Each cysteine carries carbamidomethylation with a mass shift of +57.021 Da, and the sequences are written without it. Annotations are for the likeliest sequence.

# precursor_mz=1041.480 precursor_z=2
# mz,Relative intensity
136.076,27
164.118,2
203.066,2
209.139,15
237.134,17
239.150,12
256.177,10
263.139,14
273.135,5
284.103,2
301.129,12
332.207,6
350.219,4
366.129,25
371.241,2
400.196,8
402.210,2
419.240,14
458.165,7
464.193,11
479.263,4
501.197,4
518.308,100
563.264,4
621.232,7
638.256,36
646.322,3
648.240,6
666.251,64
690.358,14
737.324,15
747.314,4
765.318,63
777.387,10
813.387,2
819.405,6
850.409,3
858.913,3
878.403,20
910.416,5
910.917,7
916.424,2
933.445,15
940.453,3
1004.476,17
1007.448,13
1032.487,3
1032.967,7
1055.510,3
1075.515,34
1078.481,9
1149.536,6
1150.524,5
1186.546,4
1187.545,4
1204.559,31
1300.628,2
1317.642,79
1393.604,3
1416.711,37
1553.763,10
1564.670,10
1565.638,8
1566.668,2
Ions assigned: 263.139 y2 +PF | 419.240 y3 +R | 518.308 y4 +V | 690.358 y6 +GD | 819.405 y7 +E | 933.445 y8 +N | 1004.476 y9 +A | 1075.515 y10 +A | 1204.559 y11 +E | 1317.642 y12 +L | 1416.711 y13 +V | 1553.763 y14 +H | 777.387 y14²⁺ | 858.913 y15²⁺ +Y | 940.453 y16²⁺ +Y | 203.066 b2 +SD | 366.129 b3 +Y | 666.251 b5 +YH | 765.318 b6 +V | 878.403 b7 +L | 1007.448 b8 +E | 1078.481 b9 +A | 910.416 b16²⁺ | 402.210 y3-NH3 | 1186.546 y11-H2O | 850.409 y15-NH3²⁺ | 648.240 b5-H2O | 747.314 b6-H2O | 638.256 a5 | 737.324 a6 | 1032.967 parent-NH3²⁺ | 209.139 int. HV-CO | 237.134 int. HV | 256.177 int. VR | 273.135 int. YH-CO | 301.129 int. YH | 350.219 int. HVL | 400.196 int. YHV | 464.193 int. YYH | 479.263 int. HVLE | 563.264 int. YYHV | 136.076 imm. Y | 910.917 b16²⁺ M+1 | 1187.545 y11-H2O M+1
Likeliest peptide: SDYYHVLEAANEGDVRPF
Posterior probability: 99%
Modified residues: none
Chemical formula: C93H132N24O31
Theoretical neutral mass: 2080.9490 Da
Matched intensity: 90%
From protein: Protein adenylyltransferase FICD (FICD, Q9BVA6)
Location: 397-414

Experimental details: Organism: Homo sapiens. Conditions of this sample: method: LC-MS/MS Q Exactive. The technique used to fragment the peptides was HCD.